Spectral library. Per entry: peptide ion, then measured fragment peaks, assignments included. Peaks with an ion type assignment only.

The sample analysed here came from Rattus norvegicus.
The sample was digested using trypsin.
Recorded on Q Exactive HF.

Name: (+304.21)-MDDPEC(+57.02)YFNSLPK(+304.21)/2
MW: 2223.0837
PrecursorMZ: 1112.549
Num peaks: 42
120.081 3 imm. F
136.076 6 imm. Y
227.102 1 int PE
305.214 10 whole tag
387.133 2 int PEC(+57.02)
408.259 3 a1
436.255 9 b1
451.320 10 y1
548.373 100 y2
550.198 2 int PEC(+57.02)Y
551.282 16 b2
661.457 9 y3
666.308 72 b3
697.265 2 int PEC(+57.02)YF
748.489 10 y4
763.361 2 b4
811.304 3 int PEC(+57.02)YFN
845.506 1 y5-NH3
862.532 8 y5
864.408 3 a5
892.403 13 b5
1009.599 6 y6
1024.440 4 a6
1052.434 16 b6
1104.042 2 prec-NH3^2
1172.662 3 y7
1187.504 4 a7
1215.497 13 b7
1332.695 3 y8
1334.570 3 a8
1362.565 9 b8
1448.614 2 a9
1476.607 10 b9
1535.646 3 a10
1545.632 8 b10-H2O
1558.788 12 y10
1563.640 13 b10
1648.728 3 a11
1658.712 8 b11-H2O
1673.810 2 y11
1676.724 8 b11
2224.083 27 prec
Confidence: confident, 99%

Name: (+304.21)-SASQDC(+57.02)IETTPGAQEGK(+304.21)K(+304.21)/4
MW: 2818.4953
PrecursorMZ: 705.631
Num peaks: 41
155.081 2 int PG
226.118 2 int PGA
243.134 1 int IE
244.093 1 int QD
276.065 2 int DC(+57.02)
305.214 3 whole tag
331.125 1 int SQD
354.177 2 int PGAQ
392.246 3 b1
451.320 5 y1
463.283 9 b2
483.220 1 int PGAQE
532.305 4 b3-H2O
550.315 9 b3
660.363 5 b4-H2O
678.374 11 b4
793.401 27 b5
883.620 1 y2
925.436 4 a6
936.406 2 b6-NH3
940.643 9 y3
953.431 28 b6
1038.520 3 a7
1066.516 8 b7
1069.686 8 y4
1180.718 2 y5-NH3
1195.557 6 b8
1197.744 7 y5
1268.782 4 y6
1278.590 2 b9-H2O
1296.606 1 b9
1325.803 12 y7
1379.643 5 b10-H2O
1405.833 2 y8-NH3
1422.855 100 y8
1505.890 1 y9-H2O
1523.903 12 y9
1624.951 8 y10
1735.981 4 y11-H2O
1753.993 8 y11
1867.075 1 y12
Confidence: confident, 99%

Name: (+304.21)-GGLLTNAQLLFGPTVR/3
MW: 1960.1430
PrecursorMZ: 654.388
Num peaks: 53
120.081 22 imm. F
158.092 7 y1-NH3
171.113 2 int GL
175.119 16 y1
181.097 2 int PT-H2O
186.087 7 int NA
197.128 7 int LT-H2O
198.087 5 int TN-H2O
199.108 2 int PT
200.103 7 int AQ
201.123 2 int TV
214.155 4 int QL-CO
215.139 2 int LT
216.098 15 int TN
238.119 3 int GPT-H2O
242.150 3 int QL
256.129 3 int GPT
280.166 5 int PTV-H2O
287.135 11 int TNA
298.176 3 int PTV
305.214 4 whole tag
314.145 5 int NAQ
362.236 2 b1
415.194 2 int TNAQ
419.257 13 b2
455.261 7 y4-NH3
472.287 17 y4
504.347 13 a3
512.282 8 y5-NH3
529.309 56 y5
532.341 92 b3
617.430 6 a4
645.425 100 b4
659.351 6 y6-NH3
676.378 96 y6
718.478 3 a5
728.463 53 b5-H2O
746.474 53 b5
789.461 87 y7
832.521 2 a6
842.506 20 b6-H2O
860.516 29 b6
902.546 60 y8
913.541 10 b7-H2O
931.553 61 b7
1012.590 5 y9-H2O
1013.581 10 y9-NH3
1030.605 27 y9
1042.586 11 b8-NH3
1059.611 14 b8
1101.642 10 y10
1172.695 11 b9
1215.685 6 y11
Confidence: confident, 99%

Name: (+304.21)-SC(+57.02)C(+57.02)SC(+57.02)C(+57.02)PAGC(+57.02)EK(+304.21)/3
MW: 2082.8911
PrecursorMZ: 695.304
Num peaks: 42
141.102 18 int PA-CO
169.097 14 int PA
190.064 2 int GC(+57.02)-CO
218.059 5 int GC(+57.02)
226.118 10 int PAG
230.059 2 int C(+57.02)S-H2O
248.070 4 int C(+57.02)S
258.090 2 int C(+57.02)P
305.214 9 whole tag
321.068 3 int C(+57.02)C(+57.02)
329.128 12 int C(+57.02)PA
386.149 6 int C(+57.02)PAG
392.246 14 b1
451.319 48 y1
515.191 3 int PAGC(+57.02)E
524.281 5 a2
534.266 11 b2-H2O
552.276 35 b2
562.352 9 y2-H2O
580.362 44 y2
684.312 10 a3
712.307 47 b3
722.382 4 y3-H2O
740.392 37 y3
771.344 13 a4
779.403 4 y4-H2O
781.328 18 b4-H2O
797.413 93 y4
799.339 55 b4
868.450 33 y5
931.374 26 a5
941.358 11 b5-H2O
947.493 5 y6-H2O
959.369 44 b5
965.503 100 y6
1091.405 37 a6
1107.521 2 y7-H2O
1119.399 45 b6
1125.535 10 y7
1259.494 3 a8
1287.489 4 b8
1344.513 2 b9
Confidence: confident, 99%